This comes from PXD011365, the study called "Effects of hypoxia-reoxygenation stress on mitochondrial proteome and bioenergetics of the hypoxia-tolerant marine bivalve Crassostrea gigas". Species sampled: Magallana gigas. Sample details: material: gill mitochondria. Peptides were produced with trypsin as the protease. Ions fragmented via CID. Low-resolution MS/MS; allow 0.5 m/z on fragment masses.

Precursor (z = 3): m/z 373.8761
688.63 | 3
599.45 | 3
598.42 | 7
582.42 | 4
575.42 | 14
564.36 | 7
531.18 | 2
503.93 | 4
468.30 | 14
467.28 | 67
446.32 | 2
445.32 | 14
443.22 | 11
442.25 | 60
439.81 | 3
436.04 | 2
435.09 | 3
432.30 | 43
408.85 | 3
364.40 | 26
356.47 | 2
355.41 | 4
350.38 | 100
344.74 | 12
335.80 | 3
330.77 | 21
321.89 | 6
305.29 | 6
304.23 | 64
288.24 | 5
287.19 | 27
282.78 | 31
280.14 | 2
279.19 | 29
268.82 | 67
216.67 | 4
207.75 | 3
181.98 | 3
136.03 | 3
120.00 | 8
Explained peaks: Imm-F 120.00; b5-H2O^2 279.19; y2-NH3 287.19; y2 304.23; b6^2 344.74; b7^2 408.85; y3 432.30; y7^2 439.81; y8^2 503.93; b5 575.42; b6 688.63
Candidate: IKFDAIQER 0.98
Molecular formula: C50H82N14O15
Theoretical neutral mass: 1118.6084 Da
Explained intensity: 30%
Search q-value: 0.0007
Protein: Uncharacterized protein (CGI_10003795, K1PCN1)
Protein positions: 57-65
Stretches of unproven order: F3-A5, E8-R9